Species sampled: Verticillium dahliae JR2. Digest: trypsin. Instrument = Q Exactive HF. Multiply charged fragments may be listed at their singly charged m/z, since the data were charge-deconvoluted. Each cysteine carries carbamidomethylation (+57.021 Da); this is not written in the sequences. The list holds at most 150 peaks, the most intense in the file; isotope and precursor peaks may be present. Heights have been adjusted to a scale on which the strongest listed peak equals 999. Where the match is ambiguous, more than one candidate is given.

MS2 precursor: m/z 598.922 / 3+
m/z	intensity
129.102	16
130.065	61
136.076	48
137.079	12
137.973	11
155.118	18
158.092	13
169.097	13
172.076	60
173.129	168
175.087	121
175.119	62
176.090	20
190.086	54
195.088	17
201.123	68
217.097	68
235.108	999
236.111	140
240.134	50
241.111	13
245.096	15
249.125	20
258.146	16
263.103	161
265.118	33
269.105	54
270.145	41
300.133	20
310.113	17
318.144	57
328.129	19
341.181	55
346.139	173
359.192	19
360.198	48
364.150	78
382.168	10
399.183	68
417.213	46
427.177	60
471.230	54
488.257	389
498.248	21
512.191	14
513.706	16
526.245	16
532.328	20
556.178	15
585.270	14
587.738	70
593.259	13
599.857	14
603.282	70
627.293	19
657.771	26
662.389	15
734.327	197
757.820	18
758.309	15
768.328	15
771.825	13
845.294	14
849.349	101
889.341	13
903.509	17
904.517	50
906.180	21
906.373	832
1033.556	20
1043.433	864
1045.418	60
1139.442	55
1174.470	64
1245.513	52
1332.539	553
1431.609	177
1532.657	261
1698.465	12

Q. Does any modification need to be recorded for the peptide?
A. The answer is no.

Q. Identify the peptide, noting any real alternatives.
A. DFTVSAMHGDMDQGQR (confident, 99%)

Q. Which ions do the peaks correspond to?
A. 175.12 y1; 360.20 y3; 488.26 y4; 603.28 y5; 734.33 y6; 849.35 y7; 906.37 y8; 1043.43 y9; 1174.47 y10; 587.74 y10²⁺; 1245.51 y11; 1332.54 y12; 1431.61 y13; 1532.66 y14; 263.10 b2; 364.15 b3; 158.09 y1-NH3; 471.23 y4-NH3; 585.27 y5-H2O; 889.34 y8-NH3; 513.71 y9-NH3²⁺; 657.77 y12-H2O²⁺; 757.82 y14-H2O²⁺; 346.14 b3-H2O; 235.11 a2; 173.13 TV-CO internal; 195.09 HG internal; 201.12 TV internal; 240.13 VSA-H2O internal; 241.11 MH-CO internal; 249.13 FT internal; 258.15 VSA internal; 269.11 MH internal; 310.11 HGD internal; 359.19 TVSA internal; 427.18 SAMH internal; 236.11 a2 iso1

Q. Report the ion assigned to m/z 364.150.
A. m/z 364.150: b3, the first 3 residues (DFT), charge 1+.

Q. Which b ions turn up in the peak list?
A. b2 and b3.

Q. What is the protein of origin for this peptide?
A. ATP-dependent RNA helicase eIF4A (BJF96_g2161, A0A2J8CBQ1), residues 287 to 302.